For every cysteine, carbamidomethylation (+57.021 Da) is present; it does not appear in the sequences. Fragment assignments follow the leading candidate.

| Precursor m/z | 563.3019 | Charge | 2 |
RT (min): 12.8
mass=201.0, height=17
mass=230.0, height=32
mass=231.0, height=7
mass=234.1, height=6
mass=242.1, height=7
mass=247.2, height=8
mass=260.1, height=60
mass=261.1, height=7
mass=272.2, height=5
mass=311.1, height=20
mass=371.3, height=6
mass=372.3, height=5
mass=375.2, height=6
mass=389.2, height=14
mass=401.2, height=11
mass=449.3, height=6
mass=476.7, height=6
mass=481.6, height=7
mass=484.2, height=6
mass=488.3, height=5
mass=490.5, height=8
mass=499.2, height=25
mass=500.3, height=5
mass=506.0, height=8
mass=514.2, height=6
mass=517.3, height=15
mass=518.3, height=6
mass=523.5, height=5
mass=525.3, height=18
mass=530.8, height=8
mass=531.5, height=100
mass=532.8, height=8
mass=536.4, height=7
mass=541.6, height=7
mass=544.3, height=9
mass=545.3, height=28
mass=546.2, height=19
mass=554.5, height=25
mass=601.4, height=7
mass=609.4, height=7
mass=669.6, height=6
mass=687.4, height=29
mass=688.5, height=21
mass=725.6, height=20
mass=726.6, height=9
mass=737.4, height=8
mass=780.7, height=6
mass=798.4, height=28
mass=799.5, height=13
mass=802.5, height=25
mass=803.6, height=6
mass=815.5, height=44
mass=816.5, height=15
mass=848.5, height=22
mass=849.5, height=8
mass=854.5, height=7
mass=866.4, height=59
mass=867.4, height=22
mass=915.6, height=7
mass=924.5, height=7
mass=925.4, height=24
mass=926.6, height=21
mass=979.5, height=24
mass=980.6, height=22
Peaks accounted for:
242.1  y2-18
260.1  y2
311.1  b2
389.2  y3
517.3  y4
518.3  y4 13C
554.5  precursor-18(2+)
609.4  b5
687.4  y6
737.4  b6
798.4  y7-17
799.5  y7-17 13C
815.5  y7
816.5  y7 13C
848.5  b7-18
849.5  b7-18 13C
866.4  b7
867.4  b7 13C
979.5  b8
Likeliest peptide: YM(+15.99)QGLKELK
Certainty: secure
Elemental formula: C50H84N12O15S
Monoisotopic mass: 1124.5900 Da
Backbone bonds with an ion: 6 of 8
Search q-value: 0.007
Protein: Leucine-rich repeat flightless-interacting protein 2 (Lrrfip2, A0A668KLE1)
Taxon: Mus musculus
Measured neutral mass: 1124.589 Da
Order not shown by the fragments: Y1-M2, G4-L5

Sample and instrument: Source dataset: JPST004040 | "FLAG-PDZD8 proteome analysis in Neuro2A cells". Sample origin: Mus musculus. Conditions of this sample: strain: Neuro2A; material: cells; extract: anti-FLAG immunoprecipitate, SDS-PAGE gel. The proteins were cleaved with trypsin. Recorded with CID fragmentation (instrument: LTQ Orbitrap). Expect fragment mass errors of up to 0.5 m/z.